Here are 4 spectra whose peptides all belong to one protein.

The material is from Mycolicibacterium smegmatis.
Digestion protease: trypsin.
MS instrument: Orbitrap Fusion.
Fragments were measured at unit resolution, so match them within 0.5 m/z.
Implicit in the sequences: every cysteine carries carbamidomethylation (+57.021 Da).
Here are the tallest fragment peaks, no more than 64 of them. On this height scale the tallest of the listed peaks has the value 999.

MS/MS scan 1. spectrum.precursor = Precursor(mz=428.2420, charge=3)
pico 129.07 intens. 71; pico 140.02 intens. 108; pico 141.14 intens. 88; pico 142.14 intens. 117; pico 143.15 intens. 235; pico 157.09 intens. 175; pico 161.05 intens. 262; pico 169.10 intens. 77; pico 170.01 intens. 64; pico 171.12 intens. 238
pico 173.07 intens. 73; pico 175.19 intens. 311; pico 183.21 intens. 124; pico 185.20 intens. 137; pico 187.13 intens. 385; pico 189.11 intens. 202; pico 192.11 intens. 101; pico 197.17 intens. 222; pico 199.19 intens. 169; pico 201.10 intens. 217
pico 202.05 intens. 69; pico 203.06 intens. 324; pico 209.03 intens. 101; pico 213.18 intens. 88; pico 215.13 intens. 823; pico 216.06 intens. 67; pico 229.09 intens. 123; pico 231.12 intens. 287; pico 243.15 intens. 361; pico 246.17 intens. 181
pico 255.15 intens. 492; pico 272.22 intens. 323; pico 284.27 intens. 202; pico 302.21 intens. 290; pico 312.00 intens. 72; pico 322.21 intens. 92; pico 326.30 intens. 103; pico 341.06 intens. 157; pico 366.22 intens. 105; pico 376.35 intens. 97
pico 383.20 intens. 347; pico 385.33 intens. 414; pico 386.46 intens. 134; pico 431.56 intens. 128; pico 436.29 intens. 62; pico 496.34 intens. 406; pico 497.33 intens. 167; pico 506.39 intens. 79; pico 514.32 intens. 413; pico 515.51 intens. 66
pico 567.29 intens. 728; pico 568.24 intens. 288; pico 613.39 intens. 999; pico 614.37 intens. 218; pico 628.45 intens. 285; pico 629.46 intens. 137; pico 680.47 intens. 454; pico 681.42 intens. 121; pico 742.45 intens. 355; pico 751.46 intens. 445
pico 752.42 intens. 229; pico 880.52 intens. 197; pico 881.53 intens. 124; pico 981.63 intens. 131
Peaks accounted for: 175.19 y1; 246.17 y2; 383.20 y3; 192.11 y3(2+); 496.34 y4; 567.29 y5; 680.47 y6; 341.06 y6(2+); 751.46 y7; 376.35 y7(2+); 880.52 y8; 981.63 y9; 189.11 b2; 302.21 b3; 157.09 y1-H2O; 366.22 y3-NH3; 171.12 b2-H2O; 514.32 b5-H2O; 161.05 a2; 284.27 y5(2+) or b3-H2O; 385.33 b8-H2O(2+) or b4-H2O; 497.33 y4+i; 515.51 b5-H2O+i; 568.24 y5+i; 681.42 y6+i; 752.42 y7+i; 881.53 y8+i
Suggested sequence: STLTEALALHAR, very strong

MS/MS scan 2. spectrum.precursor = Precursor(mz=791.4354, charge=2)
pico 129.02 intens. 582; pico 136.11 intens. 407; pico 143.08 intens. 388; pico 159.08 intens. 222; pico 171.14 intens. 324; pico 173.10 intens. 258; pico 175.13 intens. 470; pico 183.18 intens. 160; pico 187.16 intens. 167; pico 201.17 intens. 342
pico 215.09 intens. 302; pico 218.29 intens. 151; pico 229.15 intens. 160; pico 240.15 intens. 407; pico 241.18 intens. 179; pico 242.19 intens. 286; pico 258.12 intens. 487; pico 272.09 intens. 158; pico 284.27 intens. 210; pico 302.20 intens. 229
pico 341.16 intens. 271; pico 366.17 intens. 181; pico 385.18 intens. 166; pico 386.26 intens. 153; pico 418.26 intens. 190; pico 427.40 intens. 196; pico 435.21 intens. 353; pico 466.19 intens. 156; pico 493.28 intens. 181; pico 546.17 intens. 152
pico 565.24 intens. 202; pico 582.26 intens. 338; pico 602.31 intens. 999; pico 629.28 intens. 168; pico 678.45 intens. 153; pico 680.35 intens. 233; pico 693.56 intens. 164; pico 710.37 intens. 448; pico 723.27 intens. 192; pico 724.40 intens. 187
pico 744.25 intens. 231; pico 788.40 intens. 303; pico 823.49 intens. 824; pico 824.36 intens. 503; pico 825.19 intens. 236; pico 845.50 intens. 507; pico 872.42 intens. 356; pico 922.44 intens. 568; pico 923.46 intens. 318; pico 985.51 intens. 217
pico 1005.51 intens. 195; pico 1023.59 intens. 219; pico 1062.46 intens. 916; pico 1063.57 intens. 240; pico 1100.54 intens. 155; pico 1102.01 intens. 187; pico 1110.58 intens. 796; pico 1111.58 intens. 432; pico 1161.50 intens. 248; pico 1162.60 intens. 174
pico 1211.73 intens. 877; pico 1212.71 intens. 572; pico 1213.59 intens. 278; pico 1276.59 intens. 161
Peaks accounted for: 175.13 y1; 435.21 y3; 582.26 y4; 710.37 y5; 823.49 y6; 922.44 y7; 1023.59 y8; 1110.58 y9; 1211.73 y10; 171.14 b2; 258.12 b3; 872.42 b9; 418.26 y3-NH3; 565.24 y4-NH3; 1005.51 y8-H2O; 240.15 b3-H2O; 143.08 a2; 136.11 imm(Y); 824.36 y6+i; 923.46 y7+i; 1111.58 y9+i; 1212.71 y10+i
Suggested sequence: GISITSTVLQFPYR, very strong

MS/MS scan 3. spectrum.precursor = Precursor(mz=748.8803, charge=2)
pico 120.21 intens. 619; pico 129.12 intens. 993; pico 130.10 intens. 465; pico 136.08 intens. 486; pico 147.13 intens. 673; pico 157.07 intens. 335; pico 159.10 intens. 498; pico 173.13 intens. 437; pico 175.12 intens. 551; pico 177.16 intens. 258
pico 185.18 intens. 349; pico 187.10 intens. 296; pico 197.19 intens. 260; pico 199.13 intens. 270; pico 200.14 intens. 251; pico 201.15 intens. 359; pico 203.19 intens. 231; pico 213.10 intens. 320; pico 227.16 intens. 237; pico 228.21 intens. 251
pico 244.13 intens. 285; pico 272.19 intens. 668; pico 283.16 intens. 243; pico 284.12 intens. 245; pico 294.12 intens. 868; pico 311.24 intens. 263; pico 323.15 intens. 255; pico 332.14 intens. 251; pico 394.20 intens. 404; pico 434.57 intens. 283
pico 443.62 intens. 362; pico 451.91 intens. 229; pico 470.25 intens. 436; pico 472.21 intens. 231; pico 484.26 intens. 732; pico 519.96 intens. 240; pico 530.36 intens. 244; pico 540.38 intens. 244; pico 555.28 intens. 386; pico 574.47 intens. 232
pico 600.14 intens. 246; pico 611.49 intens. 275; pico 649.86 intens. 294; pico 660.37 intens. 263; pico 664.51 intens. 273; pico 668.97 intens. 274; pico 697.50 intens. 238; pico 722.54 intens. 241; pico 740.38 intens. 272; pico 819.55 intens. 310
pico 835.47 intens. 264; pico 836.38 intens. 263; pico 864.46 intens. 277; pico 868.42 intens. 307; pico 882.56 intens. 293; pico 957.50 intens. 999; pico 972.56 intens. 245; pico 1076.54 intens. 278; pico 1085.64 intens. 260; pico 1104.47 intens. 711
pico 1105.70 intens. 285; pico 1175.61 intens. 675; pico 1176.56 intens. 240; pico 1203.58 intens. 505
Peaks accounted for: 147.13 y1; 294.12 y2; 540.38 y4; 611.49 y5; 272.19 b2; 484.26 b4; 555.28 b5; 957.50 b9; 1104.47 b10; 1203.58 b11; 868.42 b8-H2O; 129.12 a1; 244.13 a2; 1076.54 a10; 120.21 imm(F)
Suggested sequence: RDPDAPFSAFVFK, very strong

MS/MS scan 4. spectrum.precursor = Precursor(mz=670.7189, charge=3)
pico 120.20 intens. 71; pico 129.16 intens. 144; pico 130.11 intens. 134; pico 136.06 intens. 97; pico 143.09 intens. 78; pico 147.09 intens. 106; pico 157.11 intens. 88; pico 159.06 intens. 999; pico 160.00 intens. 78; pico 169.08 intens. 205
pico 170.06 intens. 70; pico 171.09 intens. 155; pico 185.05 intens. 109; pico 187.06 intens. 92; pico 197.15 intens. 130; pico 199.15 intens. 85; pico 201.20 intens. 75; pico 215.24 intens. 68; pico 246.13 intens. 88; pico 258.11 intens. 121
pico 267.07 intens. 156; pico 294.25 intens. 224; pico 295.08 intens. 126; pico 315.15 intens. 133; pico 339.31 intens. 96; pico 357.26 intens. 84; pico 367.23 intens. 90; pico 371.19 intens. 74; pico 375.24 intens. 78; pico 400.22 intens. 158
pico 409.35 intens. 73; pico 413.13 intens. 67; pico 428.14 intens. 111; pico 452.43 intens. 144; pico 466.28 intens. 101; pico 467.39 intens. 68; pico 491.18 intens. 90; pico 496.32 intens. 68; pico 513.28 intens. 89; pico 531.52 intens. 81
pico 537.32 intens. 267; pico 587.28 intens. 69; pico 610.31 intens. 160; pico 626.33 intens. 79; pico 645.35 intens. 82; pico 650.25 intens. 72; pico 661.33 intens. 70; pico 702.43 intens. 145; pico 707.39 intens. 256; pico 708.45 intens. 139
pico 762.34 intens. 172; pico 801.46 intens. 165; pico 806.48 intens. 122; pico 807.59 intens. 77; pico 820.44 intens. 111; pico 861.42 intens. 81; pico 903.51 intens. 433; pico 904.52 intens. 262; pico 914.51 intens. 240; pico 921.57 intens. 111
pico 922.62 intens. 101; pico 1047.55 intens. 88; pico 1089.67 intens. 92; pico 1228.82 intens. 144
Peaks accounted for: 147.09 y1; 294.25 y2; 409.35 y3; 466.28 y4; 537.32 y5; 650.25 y6; 707.39 y7; 806.48 y8; 903.51 y9; 171.09 b2; 610.31 b6; 820.44 b8; 921.57 b9; 801.46 b16(2+); 129.16 y1-H2O; 143.09 a2; 452.43 y9(2+) or b9-H2O(2+); 1089.67 y10 or b10-H2O; 120.20 imm(F); 159.06 imm(W); 708.45 y7+i; 807.59 y8+i; 904.52 y9+i
Suggested sequence: IGLKPTPLTWPVGIAGDFK, very strong

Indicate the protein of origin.
Peptide chain release factor 3 (prfC, I7F834).

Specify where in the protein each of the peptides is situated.
STLTEALALHAR (51-62), GISITSTVLQFPYR (91-104), IGLKPTPLTWPVGIAGDFK (186-204), RDPDAPFSAFVFK (311-323).

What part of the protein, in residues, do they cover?
The sequence coverage is 58 of 549 residues, equal to 11%.